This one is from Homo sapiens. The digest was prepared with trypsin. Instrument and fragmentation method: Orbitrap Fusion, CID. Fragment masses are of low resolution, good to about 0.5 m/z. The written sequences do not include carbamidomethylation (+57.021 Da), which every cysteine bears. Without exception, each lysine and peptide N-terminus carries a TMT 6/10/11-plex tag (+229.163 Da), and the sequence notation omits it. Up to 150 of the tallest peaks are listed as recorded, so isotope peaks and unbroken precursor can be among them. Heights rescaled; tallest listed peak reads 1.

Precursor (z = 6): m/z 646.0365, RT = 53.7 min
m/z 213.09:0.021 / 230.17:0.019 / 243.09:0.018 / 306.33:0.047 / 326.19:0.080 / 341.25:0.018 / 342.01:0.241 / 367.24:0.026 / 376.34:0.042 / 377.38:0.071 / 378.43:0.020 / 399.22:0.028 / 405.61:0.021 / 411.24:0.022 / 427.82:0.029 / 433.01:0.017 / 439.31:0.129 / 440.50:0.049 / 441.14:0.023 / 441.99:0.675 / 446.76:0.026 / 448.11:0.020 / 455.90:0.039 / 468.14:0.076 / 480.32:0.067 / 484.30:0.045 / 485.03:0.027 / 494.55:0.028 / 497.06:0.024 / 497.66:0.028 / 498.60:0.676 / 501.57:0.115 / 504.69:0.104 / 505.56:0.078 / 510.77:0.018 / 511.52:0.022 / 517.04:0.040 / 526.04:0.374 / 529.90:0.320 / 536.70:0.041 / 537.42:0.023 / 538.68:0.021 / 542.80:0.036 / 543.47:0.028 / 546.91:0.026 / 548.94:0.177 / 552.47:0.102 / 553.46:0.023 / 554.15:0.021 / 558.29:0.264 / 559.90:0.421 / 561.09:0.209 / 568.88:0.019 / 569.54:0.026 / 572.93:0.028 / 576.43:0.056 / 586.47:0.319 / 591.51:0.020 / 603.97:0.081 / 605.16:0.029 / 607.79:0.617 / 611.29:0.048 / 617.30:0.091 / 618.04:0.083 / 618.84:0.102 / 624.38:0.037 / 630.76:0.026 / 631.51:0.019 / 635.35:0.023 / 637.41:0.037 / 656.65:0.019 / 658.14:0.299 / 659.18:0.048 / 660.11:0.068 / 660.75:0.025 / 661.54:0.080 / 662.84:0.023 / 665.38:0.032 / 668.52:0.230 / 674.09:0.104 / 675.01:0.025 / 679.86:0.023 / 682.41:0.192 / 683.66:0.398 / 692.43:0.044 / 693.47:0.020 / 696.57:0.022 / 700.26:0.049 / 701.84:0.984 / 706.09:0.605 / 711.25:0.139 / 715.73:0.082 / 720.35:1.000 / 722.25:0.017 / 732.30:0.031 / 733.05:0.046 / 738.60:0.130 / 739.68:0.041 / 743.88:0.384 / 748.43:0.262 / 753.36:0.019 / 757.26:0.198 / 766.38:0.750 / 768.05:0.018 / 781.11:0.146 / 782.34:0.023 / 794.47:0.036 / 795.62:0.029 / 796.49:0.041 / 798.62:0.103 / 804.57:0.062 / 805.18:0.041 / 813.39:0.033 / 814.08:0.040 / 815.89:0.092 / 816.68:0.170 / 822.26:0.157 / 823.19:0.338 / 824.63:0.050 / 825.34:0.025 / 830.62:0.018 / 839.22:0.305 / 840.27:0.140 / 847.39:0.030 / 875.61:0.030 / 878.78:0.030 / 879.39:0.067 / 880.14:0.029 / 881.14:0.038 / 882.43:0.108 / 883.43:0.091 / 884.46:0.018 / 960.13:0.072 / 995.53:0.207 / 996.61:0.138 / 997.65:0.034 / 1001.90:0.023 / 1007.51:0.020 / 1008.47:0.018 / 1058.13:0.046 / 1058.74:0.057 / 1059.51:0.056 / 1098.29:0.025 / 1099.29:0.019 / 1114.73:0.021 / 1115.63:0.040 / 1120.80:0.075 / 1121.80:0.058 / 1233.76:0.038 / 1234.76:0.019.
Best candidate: HLMAAEIPNIKPDILIIESTYGTHIHEK [0.99]
Error: +1.7 ppm; Matched intensity: 27%; Bond coverage: 13 of 27; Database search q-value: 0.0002; Organism: Homo sapiens; Measured neutral mass: 3870.175 Da; Order taken from the database: A5-E6, P8-N9, I10-K11, P12-L15, I17-S19, T20-Y21, G22-E27
Peak identities: 342.01 = b4(2+), 367.24 = b1, 376.34 = y1, 441.99 = b6(2+), 480.32 = b2, 498.60 = b7(2+), 526.04 = y7(2+), 603.97 = b9(2+), 611.29 = b3, 658.14 = y9(2+), 682.41 = b4, 706.09 = b15(3+), 743.88 = b16(3+), 839.22 = b11(2+), 882.43 = b6, 995.53 = b7, 996.61 = b7 13C